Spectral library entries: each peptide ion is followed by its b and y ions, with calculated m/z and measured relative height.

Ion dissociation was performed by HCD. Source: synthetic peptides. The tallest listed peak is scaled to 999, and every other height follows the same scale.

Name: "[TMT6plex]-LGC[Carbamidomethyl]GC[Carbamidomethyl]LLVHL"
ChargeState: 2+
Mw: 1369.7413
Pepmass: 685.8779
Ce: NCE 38
mz: [132.102,269.161,343.254,368.229,400.276,481.313,560.306,617.328,620.331,777.359,890.443,1003.527,1102.595]
intensity: [10,999,160,100,40,20,80,80,40,519,759,879,410]
ion: ["y1","y2","b1","y3","b2","y4","b3","b4","b9^2","b5","b6","b7","b8"]

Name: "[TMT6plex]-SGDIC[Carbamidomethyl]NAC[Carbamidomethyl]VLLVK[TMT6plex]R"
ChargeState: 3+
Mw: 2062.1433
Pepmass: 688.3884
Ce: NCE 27
mz: [175.119,266.692,316.226,317.202,372.768,429.310,478.845,489.251,532.377,558.860,594.378,602.335,631.445,651.400,744.529,762.365,787.957,845.471,873.981,876.408,945.023,947.445,1107.476]
intensity: [438,27,41,164,68,96,82,972,55,96,137,178,96,123,96,82,999,55,123,41,356,82,55]
ion: ["y1","y2^2","y3^2","b1","y4^2","y5^2","y6^2","b3","y2","y7^2","y8^2","b4","y3","y9^2","y4","b5","y11^2","y12^2","y13^2","b6","b13^2","b7","b8"]

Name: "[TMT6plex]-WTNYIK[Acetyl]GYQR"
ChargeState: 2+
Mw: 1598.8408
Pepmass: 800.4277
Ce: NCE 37
mz: [175.119,303.178,416.250,466.241,517.297,523.262,631.340,693.368,794.403,806.452,907.488,969.515,1077.593,1083.558,1134.615,1184.606]
intensity: [999,180,699,100,250,350,619,270,909,210,509,210,160,260,170,599]
ion: ["y1","y2","b1","y3","b2","y4","b3","y5","b4","y6","b5","y7","b6","y8","b7","y9"]

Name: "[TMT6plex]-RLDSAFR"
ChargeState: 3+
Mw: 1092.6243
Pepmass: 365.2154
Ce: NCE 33
mz: [175.119,193.639,240.632,250.181,307.695,322.187,351.211,386.271,386.729,393.224,460.264,480.257,499.355,595.283,701.414,708.367,772.451]
intensity: [330,170,10,30,999,320,190,20,250,230,120,609,20,120,20,60,30]
ion: ["y1","b1^2","y4^2","b2^2","b3^2","y2","b4^2","b1","b5^2","y3","b6^2","y4","b2","y5","b4","y6","b5"]

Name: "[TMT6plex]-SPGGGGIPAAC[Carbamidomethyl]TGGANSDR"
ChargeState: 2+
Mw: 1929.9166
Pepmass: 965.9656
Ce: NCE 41
mz: [175.119,290.146,317.202,377.178,471.276,491.221,528.298,562.258,585.319,619.279,642.341,676.301,755.425,759.342,777.349,852.478,923.515,937.379,994.552,1008.416,1079.453,1176.506,1346.612,1403.633,1460.655,1517.676,1614.729]
intensity: [999,90,899,90,80,80,100,50,220,80,719,160,350,20,100,20,60,70,30,70,50,210,10,10,10,20,40]
ion: ["y1","y2","b1","y3","b3","y4","b4","y5","b5","y6","b6","y7","b7","y17^2","y8","b8","b9","y9","b10","y10","y11","y12","y14","y15","y16","y17","y18"]

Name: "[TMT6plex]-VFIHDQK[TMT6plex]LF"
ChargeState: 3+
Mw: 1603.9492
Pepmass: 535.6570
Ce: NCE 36
mz: [166.086,279.170,329.239,363.729,421.242,476.307,485.271,508.790,565.332,589.391,636.428,638.866,663.900,726.450,764.487,841.477,879.514,969.536,1016.573]
intensity: [60,20,190,180,370,689,230,90,10,999,190,20,10,70,230,110,340,10,70]
ion: ["y1","y2","b1","b4^2","b5^2","b2","b6^2","y6^2","y7^2","b3","y3","y8^2","b7^2","b4","y4","b5","y5","b6","y6"]

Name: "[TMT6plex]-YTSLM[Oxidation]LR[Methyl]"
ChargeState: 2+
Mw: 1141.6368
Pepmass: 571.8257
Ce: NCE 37
mz: [189.135,302.219,393.234,494.281,581.313,649.370,694.397,750.418,841.433,954.517]
intensity: [999,180,240,110,350,30,649,90,230,30]
ion: ["y1","y2","b1","b2","b3","y5","b4","y6","b5","b6"]

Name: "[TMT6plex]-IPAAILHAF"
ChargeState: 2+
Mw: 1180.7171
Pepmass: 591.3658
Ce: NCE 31
mz: [166.086,237.123,343.254,374.182,473.308,487.266,508.826,511.344,582.381,695.465,808.549,839.477]
intensity: [10,20,210,210,460,40,250,20,280,609,999,70]
ion: ["y1","y2","b1","y3","b7^2","y4","b8^2","b3","b4","b5","b6","y8"]

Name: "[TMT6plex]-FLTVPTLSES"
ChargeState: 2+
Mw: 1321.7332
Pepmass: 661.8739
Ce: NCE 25
mz: [235.092,322.124,377.239,435.209,490.323,591.370,633.309,690.439,888.539,1001.623,1088.655]
intensity: [80,100,10,30,30,110,250,999,280,230,130]
ion: ["y2","y3","b1","y4","b2","b3","y6","b4","b6","b7","b8"]

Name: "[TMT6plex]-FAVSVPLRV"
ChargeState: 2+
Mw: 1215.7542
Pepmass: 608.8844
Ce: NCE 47
mz: [118.086,274.187,377.239,385.250,387.271,448.276,484.324,547.344,550.345,583.393,634.376,670.425,733.445,769.493,840.530]
intensity: [10,100,579,340,10,729,310,609,30,50,999,160,250,40,90]
ion: ["y1","y2","b1","y7^2","y3","b2","y4","b3","b8^2","y5","b4","y6","b5","y7","y8"]